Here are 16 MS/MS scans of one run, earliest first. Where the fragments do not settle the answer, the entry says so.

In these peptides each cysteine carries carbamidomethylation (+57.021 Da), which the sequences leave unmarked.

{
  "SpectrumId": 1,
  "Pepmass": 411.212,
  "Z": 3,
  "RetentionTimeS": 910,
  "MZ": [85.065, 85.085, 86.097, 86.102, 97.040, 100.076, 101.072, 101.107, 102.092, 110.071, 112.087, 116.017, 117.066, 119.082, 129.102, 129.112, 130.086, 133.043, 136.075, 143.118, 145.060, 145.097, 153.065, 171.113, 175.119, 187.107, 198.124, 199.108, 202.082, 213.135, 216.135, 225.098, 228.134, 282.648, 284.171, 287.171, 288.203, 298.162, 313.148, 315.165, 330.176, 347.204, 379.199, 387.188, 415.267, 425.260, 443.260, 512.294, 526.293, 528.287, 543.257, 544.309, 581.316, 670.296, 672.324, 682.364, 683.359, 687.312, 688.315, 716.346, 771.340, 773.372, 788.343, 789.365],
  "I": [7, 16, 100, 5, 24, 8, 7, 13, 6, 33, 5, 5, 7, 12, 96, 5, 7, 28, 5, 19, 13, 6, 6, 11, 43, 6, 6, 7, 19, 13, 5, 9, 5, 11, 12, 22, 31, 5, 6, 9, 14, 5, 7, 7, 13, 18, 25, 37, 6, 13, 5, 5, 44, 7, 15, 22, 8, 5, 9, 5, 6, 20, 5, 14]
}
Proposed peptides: no confident match

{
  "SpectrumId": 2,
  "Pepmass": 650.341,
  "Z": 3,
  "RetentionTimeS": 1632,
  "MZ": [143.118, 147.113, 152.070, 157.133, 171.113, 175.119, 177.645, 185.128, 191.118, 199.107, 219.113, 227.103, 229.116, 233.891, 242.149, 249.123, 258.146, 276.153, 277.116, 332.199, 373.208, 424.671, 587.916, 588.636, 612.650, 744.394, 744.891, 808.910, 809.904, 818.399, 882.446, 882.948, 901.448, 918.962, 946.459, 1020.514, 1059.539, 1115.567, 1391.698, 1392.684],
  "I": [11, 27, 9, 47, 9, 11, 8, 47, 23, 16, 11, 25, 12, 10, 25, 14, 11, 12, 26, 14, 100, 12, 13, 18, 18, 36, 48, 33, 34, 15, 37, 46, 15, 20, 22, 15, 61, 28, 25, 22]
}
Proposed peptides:
#1 LAFEGKLESDRDTLPEK picked at isotope +1 (0.90)
Assignments: 147.113: y1; 157.133: a2; 185.128: b2; 258.146: y2-H2O; 276.153: y2; 332.199: b3; 373.208: y3; 588.636: y15^3+; 744.394: y13^2+; 744.891: y13^2+ M+1; 808.910: y14^2+; 882.446: y15^2+; 882.948: y15^2+ M+1; 901.448: b16^2+

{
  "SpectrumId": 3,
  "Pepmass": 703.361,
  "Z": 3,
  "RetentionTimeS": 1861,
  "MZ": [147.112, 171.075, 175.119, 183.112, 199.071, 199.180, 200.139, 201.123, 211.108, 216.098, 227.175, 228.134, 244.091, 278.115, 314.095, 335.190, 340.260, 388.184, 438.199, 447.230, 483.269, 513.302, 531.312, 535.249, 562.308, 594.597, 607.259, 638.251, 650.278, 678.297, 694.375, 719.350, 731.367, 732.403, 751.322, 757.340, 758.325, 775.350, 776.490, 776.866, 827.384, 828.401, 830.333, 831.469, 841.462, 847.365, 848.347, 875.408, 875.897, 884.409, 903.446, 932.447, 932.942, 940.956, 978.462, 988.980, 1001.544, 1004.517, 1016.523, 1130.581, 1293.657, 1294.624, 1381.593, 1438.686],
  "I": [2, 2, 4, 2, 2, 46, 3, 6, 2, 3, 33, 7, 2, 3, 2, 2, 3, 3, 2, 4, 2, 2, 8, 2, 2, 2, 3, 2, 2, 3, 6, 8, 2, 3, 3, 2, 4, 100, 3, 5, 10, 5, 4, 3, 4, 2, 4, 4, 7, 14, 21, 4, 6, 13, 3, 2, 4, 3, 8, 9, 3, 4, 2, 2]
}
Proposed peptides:
#1 LLLNTDGSYNLKPACSNAR picked at isotope +1 (0.99)
Assignments: 175.119: y1; 199.180: a2; 200.139: internal-LN-CO; 216.098: internal-NT; 227.175: b2; 228.134: internal-LN; 278.115: internal-YN; 340.260: b3; 388.184: y7^2+; 447.230: y4; 607.259: y5; 678.297: y6; 719.350: y13^2+; 757.340: y7-H2O; 758.325: y7-NH3; 775.350: y7; 776.866: y14^2+; 827.384: y15^2+; 875.408: y16-H2O^2+; 875.897: y16-NH3^2+; 884.409: y16^2+; 903.446: y8; 932.447: y17-NH3^2+; 932.942: y17-NH3^2+ M+1; 940.956: y17^2+; 988.980: y18-NH3^2+; 1016.523: y9; 1130.581: y10

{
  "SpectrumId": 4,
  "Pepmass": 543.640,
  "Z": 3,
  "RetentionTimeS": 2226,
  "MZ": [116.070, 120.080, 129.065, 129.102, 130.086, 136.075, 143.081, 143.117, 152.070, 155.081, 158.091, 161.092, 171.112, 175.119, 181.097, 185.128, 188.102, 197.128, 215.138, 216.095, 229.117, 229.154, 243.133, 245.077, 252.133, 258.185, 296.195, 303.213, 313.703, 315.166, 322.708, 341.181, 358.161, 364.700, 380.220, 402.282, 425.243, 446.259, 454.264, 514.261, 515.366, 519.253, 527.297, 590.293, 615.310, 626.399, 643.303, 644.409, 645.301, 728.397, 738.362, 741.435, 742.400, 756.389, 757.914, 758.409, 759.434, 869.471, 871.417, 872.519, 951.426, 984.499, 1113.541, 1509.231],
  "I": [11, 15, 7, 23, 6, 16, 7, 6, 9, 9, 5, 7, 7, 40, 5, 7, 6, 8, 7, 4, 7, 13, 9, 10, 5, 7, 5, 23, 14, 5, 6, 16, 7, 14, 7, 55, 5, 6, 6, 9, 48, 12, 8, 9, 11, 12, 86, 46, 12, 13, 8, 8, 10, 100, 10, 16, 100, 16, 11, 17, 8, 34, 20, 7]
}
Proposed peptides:
#1 IERDELLDELVKR picked at isotope +1 (0.99)
Assignments: 158.091: y1-NH3; 175.119: y1; 215.138: a2; 229.117: internal-LD; 243.133: b2; 245.077: internal-DE; 258.185: y4^2+; 303.213: y2; 313.703: y5-H2O^2+; 322.708: y5^2+; 358.161: internal-DEL; 380.220: y6^2+; 402.282: y3; 514.261: b4; 515.366: y4; 615.310: a5; 626.399: y5-H2O; 643.303: b5; 644.409: y5; 728.397: a6; 756.389: b6; 757.914: y12^2+; 758.409: y12^2+ M+1; 759.434: y6; 869.471: b7; 872.519: y7; 984.499: b8; 1113.541: b9

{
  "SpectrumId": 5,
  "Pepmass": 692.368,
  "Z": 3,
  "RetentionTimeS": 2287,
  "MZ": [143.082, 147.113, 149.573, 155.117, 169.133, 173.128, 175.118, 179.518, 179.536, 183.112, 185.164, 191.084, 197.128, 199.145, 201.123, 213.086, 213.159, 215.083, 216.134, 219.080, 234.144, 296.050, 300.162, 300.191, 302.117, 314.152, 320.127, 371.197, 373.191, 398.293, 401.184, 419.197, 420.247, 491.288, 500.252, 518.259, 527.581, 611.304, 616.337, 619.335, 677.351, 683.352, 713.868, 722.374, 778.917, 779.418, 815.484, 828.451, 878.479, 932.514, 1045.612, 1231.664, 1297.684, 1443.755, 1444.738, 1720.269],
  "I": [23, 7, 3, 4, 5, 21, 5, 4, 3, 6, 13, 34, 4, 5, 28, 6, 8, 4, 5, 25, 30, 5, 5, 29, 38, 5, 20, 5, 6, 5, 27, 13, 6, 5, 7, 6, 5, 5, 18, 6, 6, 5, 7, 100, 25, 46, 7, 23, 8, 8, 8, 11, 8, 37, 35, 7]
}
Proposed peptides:
#1 SMTVVLPDGEIVREGASVSK picked at isotope +1 (0.99)
Assignments: 147.113: y1; 173.128: internal-TV-CO; 183.112: internal-TV-H2O; 185.164: internal-VL-CO; 191.084: a2; 199.145: internal-VV; 201.123: internal-TV; 213.086: internal-PD; 213.159: internal-VL; 216.134: y2-H2O; 219.080: b2; 234.144: y2; 300.191: internal-TVV; 302.117: b3-H2O; 320.127: b3; 401.184: b4-H2O; 419.197: b4; 420.247: y4; 500.252: b5-H2O; 518.259: b5; 611.304: internal-PDGEIV; 616.337: y12^2+; 677.351: y7; 713.868: y14-NH3^2+; 722.374: y14^2+; 778.917: y15^2+; 779.418: y15^2+ M+1; 828.451: y16^2+; 932.514: y9; 1231.664: y12; 1443.755: y14

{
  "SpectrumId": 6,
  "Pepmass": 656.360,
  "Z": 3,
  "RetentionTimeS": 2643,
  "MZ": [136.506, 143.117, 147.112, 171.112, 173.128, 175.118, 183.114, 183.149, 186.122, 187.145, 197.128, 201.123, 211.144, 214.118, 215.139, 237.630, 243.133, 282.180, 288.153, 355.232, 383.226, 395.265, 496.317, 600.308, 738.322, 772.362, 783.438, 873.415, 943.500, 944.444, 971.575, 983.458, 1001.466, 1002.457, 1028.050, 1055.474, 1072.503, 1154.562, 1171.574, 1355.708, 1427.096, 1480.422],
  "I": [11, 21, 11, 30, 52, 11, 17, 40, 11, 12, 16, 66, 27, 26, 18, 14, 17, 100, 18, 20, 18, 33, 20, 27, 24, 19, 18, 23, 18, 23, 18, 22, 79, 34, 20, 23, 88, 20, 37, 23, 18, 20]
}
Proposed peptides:
#1 LSVTPIALVAGATGDTNHTK picked at isotope +1 (0.99)
Assignments: 143.117: internal-VA-CO; 147.112: y1; 171.112: internal-VA; 173.128: a2; 183.114: b2-H2O; 183.149: internal-PI-CO; 201.123: b2; 211.144: internal-PI; 282.180: b3-H2O; 288.153: internal-SVT; 355.232: internal-ALVA; 383.226: b4-H2O; 395.265: internal-PIAL; 600.308: y5; 772.362: y7; 873.415: y8; 944.444: y9; 983.458: y10-H2O; 1001.466: y10; 1055.474: y11-NH3; 1072.503: y11; 1154.562: y12-NH3; 1171.574: y12; 1355.708: y14

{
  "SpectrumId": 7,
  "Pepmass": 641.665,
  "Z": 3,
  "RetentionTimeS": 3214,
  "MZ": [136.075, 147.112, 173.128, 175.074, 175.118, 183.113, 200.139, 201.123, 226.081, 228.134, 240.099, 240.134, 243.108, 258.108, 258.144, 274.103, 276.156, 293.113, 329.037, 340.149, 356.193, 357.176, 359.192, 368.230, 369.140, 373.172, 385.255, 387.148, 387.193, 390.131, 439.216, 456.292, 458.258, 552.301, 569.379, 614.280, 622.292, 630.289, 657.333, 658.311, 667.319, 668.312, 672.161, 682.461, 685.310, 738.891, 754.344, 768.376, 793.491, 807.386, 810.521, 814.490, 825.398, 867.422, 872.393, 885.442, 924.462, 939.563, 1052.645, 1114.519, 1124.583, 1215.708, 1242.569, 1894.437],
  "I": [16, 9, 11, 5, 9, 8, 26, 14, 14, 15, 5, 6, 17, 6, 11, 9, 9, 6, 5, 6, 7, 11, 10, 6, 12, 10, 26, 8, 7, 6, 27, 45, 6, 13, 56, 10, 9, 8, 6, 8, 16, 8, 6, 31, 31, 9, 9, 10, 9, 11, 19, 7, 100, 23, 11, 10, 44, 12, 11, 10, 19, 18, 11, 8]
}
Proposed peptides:
#1 NLEEQAISLVGTDIYEK picked at isotope +1 (0.99)
Assignments: 136.075: immonium Y; 147.112: y1; 173.128: internal-IS-CO; 183.113: internal-IS-H2O; 200.139: a2; 201.123: internal-IS; 228.134: b2; 240.099: internal-EQ-H2O; 258.108: internal-EQ; 258.144: y2-H2O; 274.103: internal-GTD; 276.156: y2; 293.113: internal-YE; 340.149: b3-NH3; 357.176: b3; 369.140: internal-EEQ-H2O; 373.172: internal-VGTD; 387.148: internal-EEQ; 439.216: y3; 552.301: y4; 614.280: b5; 667.319: y5; 685.310: b6; 768.376: y6; 807.386: y7-H2O; 825.398: y7; 867.422: b8-H2O; 885.442: b8; 924.462: y8; 1124.583: y10

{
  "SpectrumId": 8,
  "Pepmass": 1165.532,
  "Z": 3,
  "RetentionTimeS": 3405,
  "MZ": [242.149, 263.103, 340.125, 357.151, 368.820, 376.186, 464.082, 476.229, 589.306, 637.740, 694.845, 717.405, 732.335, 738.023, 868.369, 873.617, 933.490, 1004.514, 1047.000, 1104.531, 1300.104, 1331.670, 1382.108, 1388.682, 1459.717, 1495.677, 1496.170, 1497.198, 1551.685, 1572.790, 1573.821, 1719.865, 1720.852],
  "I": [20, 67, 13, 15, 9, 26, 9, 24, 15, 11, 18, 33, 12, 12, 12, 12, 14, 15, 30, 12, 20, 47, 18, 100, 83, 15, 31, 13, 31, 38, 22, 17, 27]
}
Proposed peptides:
#1 DFIQNNYTQYDGDEAFLAGPTEATDKLWDR picked at isotope +1 (0.95)
Assignments: 242.149: internal-IQ; 263.103: b2; 357.151: internal-QNN; 376.186: b3; 476.229: y3; 589.306: y4; 694.845: y12^2+; 717.405: y5; 732.335: b6; 933.490: y7; 1004.514: y8; 1300.104: y23^2+; 1331.670: y11; 1388.682: y12; 1459.717: y13; 1495.677: y26^2+; 1496.170: y26^2+ M+1; 1572.790: y14; 1719.865: y15

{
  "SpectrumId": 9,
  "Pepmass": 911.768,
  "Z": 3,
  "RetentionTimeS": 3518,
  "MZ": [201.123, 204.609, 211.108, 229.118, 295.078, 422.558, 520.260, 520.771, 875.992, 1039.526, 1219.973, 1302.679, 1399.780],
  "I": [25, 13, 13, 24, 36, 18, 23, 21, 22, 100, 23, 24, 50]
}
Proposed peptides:
#1 EVEVDAICDGTDYLIPGIMEHVEK picked at isotope +1 (0.60)
#2 something else (0.40)
Assignments: 201.123: a2; 211.108: b2-H2O; 229.118: b2; 520.260: y9^2+; 1039.526: y9

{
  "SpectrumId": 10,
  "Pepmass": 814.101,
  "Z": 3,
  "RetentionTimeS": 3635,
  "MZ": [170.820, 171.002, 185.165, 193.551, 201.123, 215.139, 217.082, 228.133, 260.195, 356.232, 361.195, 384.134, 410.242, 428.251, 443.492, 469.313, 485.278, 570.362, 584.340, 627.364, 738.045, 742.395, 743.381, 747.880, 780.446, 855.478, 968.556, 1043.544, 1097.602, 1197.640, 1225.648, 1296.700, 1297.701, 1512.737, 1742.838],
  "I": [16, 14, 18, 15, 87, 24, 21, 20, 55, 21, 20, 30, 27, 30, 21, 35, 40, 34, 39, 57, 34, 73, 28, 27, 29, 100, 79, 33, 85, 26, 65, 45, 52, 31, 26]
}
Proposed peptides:
#1 DIKAGVLTESEAQELIDHMVLK picked at isotope +1 (0.99)
Assignments: 201.123: a2; 215.139: internal-LT; 217.082: internal-ES; 228.133: internal-AGV; 260.195: y2; 356.232: internal-KAGV; 384.134: internal-DHM; 410.242: b4-H2O; 428.251: b4; 485.278: b5; 584.340: b6; 627.364: y5; 742.395: y6; 747.880: y13-H2O^2+; 780.446: b8-H2O; 855.478: y7; 968.556: y8; 1097.602: y9; 1225.648: y10; 1296.700: y11; 1297.701: y11 M+1; 1742.838: y15

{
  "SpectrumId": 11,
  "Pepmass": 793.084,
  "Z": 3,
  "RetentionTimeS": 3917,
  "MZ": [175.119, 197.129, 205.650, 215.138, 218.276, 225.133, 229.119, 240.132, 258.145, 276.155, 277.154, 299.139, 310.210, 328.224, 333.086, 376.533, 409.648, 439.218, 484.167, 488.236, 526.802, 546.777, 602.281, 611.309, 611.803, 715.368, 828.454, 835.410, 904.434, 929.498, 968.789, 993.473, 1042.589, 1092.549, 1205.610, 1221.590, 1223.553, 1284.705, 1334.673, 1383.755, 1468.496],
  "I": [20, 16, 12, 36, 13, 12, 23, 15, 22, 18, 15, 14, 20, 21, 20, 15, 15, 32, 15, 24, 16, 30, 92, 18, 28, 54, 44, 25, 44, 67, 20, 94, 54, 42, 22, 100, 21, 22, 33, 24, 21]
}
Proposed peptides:
#1 AASGHPGGSLSAVEILTLLYYEK picked at isotope +1 (0.99)
Assignments: 197.129: internal-LT-H2O; 215.138: internal-LT; 229.119: internal-VE; 258.145: y2-H2O; 276.155: y2; 277.154: internal-LY; 328.224: internal-ILT; 439.218: y3; 488.236: b12-H2O^2+; 546.777: b13^2+; 602.281: y4; 715.368: y5; 828.454: y6; 835.410: b10; 904.434: b11-H2O; 929.498: y7; 993.473: b12; 1042.589: y8; 1092.549: b13; 1221.590: b14; 1284.705: y10; 1334.673: b15; 1383.755: y11

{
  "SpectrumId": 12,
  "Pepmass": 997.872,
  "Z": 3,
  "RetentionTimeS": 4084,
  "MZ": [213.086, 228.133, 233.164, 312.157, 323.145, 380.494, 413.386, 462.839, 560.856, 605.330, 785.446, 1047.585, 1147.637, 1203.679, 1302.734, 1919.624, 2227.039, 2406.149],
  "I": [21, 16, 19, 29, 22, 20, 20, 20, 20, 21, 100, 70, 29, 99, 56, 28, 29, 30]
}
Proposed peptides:
#1 FLSQPFHVAEQFTGVVGVYVPVAETIR picked at isotope +1 (0.60)
#2 something else (0.40)
Assignments: 233.164: a2; 785.446: y7; 1047.585: y9; 1203.679: y11; 1302.734: y12

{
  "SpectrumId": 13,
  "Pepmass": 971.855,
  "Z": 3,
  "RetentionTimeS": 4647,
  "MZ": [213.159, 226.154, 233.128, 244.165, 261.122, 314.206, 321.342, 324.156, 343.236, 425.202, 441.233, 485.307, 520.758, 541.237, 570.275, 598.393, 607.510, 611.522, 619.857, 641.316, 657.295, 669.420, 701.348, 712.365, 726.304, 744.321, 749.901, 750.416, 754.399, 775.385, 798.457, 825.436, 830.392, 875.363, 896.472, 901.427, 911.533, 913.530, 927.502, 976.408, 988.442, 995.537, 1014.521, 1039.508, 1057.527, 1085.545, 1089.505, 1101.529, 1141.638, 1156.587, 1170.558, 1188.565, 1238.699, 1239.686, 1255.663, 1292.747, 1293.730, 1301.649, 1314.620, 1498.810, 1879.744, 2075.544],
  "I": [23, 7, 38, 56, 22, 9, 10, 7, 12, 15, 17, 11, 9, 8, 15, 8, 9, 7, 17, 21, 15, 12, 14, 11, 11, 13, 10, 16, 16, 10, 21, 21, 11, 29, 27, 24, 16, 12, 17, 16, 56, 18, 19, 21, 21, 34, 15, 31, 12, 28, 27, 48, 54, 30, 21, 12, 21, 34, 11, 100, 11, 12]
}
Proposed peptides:
#1 VITPPETTMSMIIPYPTLEEAIAAVPK picked at isotope +1 (0.99)
Assignments: 213.159: b2; 226.154: y2-H2O; 233.128: internal-PY-CO; 244.165: y2; 261.122: internal-PY; 314.206: b3; 324.156: internal-PPE; 343.236: y3; 425.202: internal-TPPE; 441.233: internal-PTLE; 485.307: y5; 570.275: internal-PTLEE; 598.393: y6; 619.857: y12^2+; 641.316: internal-PTLEEA; 669.420: y7; 701.348: internal-PYPTLE; 749.901: y14^2+; 798.457: y8; 927.502: y9; 1039.508: b10-H2O; 1057.527: b10; 1141.638: y11; 1170.558: b11-H2O; 1188.565: b11; 1238.699: y12; 1301.649: b12; 1498.810: y14

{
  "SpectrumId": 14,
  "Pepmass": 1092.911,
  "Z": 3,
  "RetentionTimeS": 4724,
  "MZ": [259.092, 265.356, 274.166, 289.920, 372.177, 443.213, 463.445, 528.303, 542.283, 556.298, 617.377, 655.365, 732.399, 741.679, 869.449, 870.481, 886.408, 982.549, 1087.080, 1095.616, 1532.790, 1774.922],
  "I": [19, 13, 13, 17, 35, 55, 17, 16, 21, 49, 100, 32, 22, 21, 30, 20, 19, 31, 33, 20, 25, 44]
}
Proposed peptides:
#1 ALEEIVIDGYPTTVELCYLILHDPVFVR picked at isotope +2 (0.90)
Assignments: 259.092: internal-EE; 372.177: internal-LEE; 443.213: b4; 528.303: a5; 556.298: b5; 617.377: y5; 655.365: b6; 732.399: y6; 869.449: y7; 982.549: y8; 1095.616: y9

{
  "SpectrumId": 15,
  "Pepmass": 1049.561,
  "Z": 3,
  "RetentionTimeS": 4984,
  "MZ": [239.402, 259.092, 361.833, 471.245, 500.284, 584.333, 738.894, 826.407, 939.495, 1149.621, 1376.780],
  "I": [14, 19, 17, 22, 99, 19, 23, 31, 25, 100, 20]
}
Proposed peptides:
#1 VIEELGNTVSLEDLEELIPLIYYPQQK picked at isotope +1 (0.60)
#2 something else (0.40)
Assignments: 259.092: internal-EE; 471.245: b4; 500.284: y4; 584.333: b5; 826.407: y6; 939.495: y7; 1149.621: y9

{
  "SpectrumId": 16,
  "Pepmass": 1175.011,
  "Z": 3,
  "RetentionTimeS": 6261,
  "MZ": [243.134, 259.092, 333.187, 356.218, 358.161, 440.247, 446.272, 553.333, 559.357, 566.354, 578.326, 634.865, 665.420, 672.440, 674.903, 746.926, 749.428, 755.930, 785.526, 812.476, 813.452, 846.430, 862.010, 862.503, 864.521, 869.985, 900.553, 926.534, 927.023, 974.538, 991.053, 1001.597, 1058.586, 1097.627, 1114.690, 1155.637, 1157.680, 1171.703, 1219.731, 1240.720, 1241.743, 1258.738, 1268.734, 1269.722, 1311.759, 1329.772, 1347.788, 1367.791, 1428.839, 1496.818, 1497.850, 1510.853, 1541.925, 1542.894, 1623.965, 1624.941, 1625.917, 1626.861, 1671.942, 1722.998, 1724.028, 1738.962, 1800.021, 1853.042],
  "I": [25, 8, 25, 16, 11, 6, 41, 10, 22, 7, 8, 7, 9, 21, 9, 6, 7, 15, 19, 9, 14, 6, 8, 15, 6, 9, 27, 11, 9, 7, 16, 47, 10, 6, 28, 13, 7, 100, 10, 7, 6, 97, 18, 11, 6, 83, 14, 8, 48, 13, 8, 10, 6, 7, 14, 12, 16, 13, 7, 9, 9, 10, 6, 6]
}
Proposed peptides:
#1 EILPIVDKPTIQYIVEEIVASGITDILIITGR picked at isotope +1 (0.98)
Assignments: 243.134: b2; 259.092: internal-EE; 333.187: y3; 356.218: b3; 358.161: internal-VEE; 440.247: internal-VDKP; 446.272: y4; 553.333: internal-PIVDK; 559.357: y5; 566.354: b5; 665.420: b6; 672.440: y6; 746.926: b13-H2O^2+; 755.930: b13^2+; 785.526: y7; 812.476: b14^2+; 862.010: b15^2+; 900.553: y8; 926.534: b16^2+; 991.053: b17^2+; 1001.597: y9; 1114.690: y10; 1171.703: y11; 1219.731: b11; 1240.720: y12-H2O; 1258.738: y12; 1329.772: y13; 1347.788: b12; 1428.839: y14; 1510.853: b13; 1541.925: y15; 1722.998: b15; 1800.021: y17

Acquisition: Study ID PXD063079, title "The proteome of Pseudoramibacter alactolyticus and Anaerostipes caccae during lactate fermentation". Species in the dataset: Anaerostipes caccae and Pseudoramibacter alactolyticus. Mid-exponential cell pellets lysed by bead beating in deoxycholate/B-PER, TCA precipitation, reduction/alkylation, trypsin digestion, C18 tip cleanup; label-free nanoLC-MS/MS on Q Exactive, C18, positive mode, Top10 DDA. Experimental condition: material: cells; time: mid-exponential phase. The digesting enzyme was trypsin. Mass spectrometer: Q Exactive. Fragmentation method: HCD.